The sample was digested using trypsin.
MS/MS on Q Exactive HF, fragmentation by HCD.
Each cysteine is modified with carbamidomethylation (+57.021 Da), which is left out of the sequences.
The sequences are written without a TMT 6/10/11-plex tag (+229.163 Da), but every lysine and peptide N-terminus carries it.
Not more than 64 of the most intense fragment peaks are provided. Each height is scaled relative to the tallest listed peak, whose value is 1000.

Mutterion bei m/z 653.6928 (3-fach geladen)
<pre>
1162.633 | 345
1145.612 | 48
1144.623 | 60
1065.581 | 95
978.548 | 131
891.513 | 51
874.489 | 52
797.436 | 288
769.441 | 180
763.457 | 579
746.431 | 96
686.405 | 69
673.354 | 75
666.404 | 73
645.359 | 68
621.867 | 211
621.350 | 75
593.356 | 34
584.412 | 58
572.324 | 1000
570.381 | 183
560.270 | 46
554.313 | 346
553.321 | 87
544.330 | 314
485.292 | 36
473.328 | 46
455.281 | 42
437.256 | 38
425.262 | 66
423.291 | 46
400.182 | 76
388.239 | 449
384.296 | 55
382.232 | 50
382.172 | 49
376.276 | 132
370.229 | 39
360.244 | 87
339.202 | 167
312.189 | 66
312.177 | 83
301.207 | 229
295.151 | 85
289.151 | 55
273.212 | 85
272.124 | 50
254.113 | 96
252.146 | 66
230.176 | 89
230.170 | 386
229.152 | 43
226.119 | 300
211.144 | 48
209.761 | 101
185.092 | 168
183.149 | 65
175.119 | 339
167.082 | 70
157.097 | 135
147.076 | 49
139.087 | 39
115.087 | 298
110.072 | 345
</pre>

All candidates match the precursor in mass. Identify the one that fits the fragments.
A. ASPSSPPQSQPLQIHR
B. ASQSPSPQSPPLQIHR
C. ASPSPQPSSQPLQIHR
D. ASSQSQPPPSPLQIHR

C; ASPSPQPSSQPLQIHR.

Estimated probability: 99%
Peak identities: {"175.12": "y1", "312.18": "y2", "425.26": "y3", "553.32": "y4", "666.40": "y5", "763.46": "y6", "382.23": "y6^2", "891.51": "y7", "978.55": "y8", "1065.58": "y9", "1162.63": "y10", "301.21": "b1", "388.24": "b2", "485.29": "b3", "572.32": "b4", "797.44": "b6", "295.15": "y2-NH3", "746.43": "y6-NH3", "874.49": "y7-NH3", "1144.62": "y10-H2O", "1145.61": "y10-NH3", "370.23": "b2-H2O", "554.31": "b4-H2O", "273.21": "a1", "360.24": "a2", "544.33": "a4", "769.44": "a6", "157.10": "SP-CO internal", "167.08": "SP-H2O internal", "183.15": "PL-CO internal", "185.09": "SP internal", "211.14": "PL internal", "226.12": "PQ internal", "254.11": "SPS-H2O internal", "272.12": "SPS internal", "339.20": "QPL internal", "400.18": "QPSS internal", "110.07": "H immonium", "230.17": "tag ion"}